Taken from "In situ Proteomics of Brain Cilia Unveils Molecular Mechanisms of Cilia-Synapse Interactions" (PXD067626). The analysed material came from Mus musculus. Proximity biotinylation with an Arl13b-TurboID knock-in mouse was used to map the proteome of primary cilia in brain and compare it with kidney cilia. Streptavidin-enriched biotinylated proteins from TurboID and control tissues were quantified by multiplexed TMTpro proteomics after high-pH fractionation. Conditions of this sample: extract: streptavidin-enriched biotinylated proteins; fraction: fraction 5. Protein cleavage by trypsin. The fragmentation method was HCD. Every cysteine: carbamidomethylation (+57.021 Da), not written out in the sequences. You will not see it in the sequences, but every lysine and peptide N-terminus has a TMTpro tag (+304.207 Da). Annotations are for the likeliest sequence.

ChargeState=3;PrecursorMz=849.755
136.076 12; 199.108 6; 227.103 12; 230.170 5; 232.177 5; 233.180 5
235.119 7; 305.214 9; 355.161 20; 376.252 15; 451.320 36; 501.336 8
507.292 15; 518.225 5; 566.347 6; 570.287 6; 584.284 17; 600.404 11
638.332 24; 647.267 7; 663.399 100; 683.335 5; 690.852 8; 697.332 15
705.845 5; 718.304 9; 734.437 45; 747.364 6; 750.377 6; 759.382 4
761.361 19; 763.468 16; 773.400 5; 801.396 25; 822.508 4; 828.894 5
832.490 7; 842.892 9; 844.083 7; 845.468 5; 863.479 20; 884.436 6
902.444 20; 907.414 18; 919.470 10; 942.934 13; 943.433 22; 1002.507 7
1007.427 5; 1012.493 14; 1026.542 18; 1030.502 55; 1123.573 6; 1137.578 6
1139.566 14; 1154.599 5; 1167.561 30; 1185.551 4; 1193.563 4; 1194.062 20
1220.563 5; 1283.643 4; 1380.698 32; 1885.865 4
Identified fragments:
* 451.320 = y1 +K
* 566.347 = y2 +D
* 663.399 = y3 +P
* 734.437 = y4 +A
* 863.479 = y5 +E
* 1026.542 = y6 +Y
* 1154.599 = y7 +Q
* 1283.643 = y8 +E
* 1380.698 = y9 +P
* 690.852 = y9^2+
* 759.382 = y10^2+ +H
* 376.252 = b1 +A
* 507.292 = b2 +M
* 638.332 = b3 +M
* 801.396 = b4 +Y
* 902.444 = b5 +T
* 1030.502 = b6 +Q
* 1167.561 = b7 +H
* 584.284 = b7^2+
* 697.332 = b9^2+ +PE
* 761.361 = b10^2+ +Q
* 842.892 = b11^2+ +Y
* 907.414 = b12^2+ +E
* 942.934 = b13^2+ +A
* 845.468 = y5-H2O
* 1137.578 = y7-NH3
* 750.377 = y10-H2O^2+
* 884.436 = b5-H2O
* 1012.493 = b6-H2O
* 773.400 = a4
* 1002.507 = a6
* 1139.566 = a7
* 844.083 = parent-NH3^3+
* 199.108 = internal PE-CO
* 227.103 = internal PE
* 235.119 = internal HP
* 355.161 = internal PEQ
* 518.225 = internal PEQY
* 647.267 = internal PEQYE
* 718.304 = internal PEQYEA
* 136.076 = imm Y
* 305.214 = intact tag
* 943.433 = b13^2+ iso1
Proposed peptide: AMMYTQHPEQYEAPDK (confidence 0.99)
Modified residues: only the fixed ones; Molecular formula: C100[13C]14H173N23[15N]4O34S2; Calculated mass: 2546.2431 Da; Explained intensity: 83%; Bond coverage: 15 of 15; Protein: Transportin-2 (Tnpo2, Q99LG2); Protein positions: 620-635; Specificity: one end was not made by the enzyme; Stretches of unproven order: none